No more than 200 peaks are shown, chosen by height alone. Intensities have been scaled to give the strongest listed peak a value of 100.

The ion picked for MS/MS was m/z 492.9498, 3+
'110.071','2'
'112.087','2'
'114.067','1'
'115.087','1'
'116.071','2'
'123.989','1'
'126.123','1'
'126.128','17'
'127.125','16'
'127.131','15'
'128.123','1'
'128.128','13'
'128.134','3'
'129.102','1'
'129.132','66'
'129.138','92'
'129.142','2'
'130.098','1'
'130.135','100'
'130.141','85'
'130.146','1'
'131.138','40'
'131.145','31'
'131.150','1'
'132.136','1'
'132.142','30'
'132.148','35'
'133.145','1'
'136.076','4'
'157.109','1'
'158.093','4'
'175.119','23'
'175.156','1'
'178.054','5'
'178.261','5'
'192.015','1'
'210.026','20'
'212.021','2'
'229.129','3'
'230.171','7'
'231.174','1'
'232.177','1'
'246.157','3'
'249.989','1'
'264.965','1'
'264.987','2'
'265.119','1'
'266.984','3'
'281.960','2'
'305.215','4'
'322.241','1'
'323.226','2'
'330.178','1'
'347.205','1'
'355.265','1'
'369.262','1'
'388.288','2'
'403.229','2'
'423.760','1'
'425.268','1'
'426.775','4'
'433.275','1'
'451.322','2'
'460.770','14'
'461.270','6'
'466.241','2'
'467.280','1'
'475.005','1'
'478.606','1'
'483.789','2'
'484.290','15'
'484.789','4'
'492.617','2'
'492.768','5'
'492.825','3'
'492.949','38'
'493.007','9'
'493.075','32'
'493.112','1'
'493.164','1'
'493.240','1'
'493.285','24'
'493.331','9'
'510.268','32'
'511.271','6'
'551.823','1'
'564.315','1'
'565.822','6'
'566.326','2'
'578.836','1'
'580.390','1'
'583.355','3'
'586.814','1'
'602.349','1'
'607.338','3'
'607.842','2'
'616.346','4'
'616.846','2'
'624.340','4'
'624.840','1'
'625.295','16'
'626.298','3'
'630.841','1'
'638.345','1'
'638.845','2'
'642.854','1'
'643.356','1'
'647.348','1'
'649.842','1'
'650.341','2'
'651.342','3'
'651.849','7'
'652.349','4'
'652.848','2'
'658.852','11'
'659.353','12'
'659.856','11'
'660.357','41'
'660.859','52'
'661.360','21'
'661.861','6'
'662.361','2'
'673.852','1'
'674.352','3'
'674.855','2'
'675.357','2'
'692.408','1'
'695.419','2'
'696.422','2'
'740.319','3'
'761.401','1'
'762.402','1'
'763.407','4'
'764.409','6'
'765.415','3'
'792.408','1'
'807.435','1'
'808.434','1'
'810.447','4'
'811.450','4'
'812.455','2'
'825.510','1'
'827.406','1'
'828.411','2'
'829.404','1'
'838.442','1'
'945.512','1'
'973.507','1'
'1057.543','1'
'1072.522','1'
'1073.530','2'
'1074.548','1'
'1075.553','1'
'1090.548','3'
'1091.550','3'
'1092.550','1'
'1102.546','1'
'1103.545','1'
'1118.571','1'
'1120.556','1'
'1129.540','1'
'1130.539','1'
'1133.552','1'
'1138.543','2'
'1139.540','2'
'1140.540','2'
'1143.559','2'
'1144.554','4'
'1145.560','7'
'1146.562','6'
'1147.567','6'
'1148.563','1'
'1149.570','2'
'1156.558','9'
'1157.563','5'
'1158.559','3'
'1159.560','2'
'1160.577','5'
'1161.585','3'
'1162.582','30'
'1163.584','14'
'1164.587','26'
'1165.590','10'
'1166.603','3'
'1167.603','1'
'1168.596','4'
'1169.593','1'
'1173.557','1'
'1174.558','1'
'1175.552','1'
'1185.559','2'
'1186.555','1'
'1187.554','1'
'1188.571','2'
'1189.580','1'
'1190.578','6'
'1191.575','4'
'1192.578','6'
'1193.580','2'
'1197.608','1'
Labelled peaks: y1 +R (175.119); y2 +A (246.157); y3 +T (347.205); y4 +Y (510.268); y5 +D (625.295); y6 +D (740.319); b1++ +(tmtpro)-K(tmtpro) (369.262); b2++ +D (426.775); b3++ +D (484.290); b4++ +Y (565.822); b5++ +T (616.346); y1-H2O (157.109); y1-NH3 (158.093); y2-NH3 (229.129); y3-NH3 (330.178); b5-H2O++ (607.338); b6-H2O++ (642.854); precursor+++ (492.949); imm(R-NH3) (112.087); imm(Y) (136.076); cleaved tag (305.215); reporter (126.123); reporter (126.128); reporter (127.125); reporter (127.131); reporter (128.123); reporter (128.128); reporter (128.134); reporter (129.132); reporter (129.138); reporter (129.142); reporter (130.135); reporter (130.141); reporter (130.146); reporter (131.138); reporter (131.145); reporter (131.150); reporter (132.136); reporter (132.142); reporter (132.148); reporter (133.145); b3++ 13C (484.789); y4 13C (511.271); b4++ 13C (566.326); b5-H2O++ 13C (607.842); b5++ 13C (616.846); y5 13C (626.298); b6-H2O++ 13C (643.356)
What it could be:
- (tmtpro)-K(tmtpro)DDYTAR, 99%
Calculated monoisotopic mass: 1475.8229 Da
Precursor mass error: +3.1 ppm
Matched intensity: 54%
Bond coverage: 6 of 6
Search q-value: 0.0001
Observed mass: 1475.828 Da

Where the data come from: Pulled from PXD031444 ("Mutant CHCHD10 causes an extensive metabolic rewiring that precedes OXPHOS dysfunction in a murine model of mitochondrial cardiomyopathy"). This one is from Mus musculus. Experimental condition: material: heart. Proteins were cut into peptides with trypsin. The mass spectrometer used was Orbitrap Fusion Lumos, with HCD as the fragmentation method.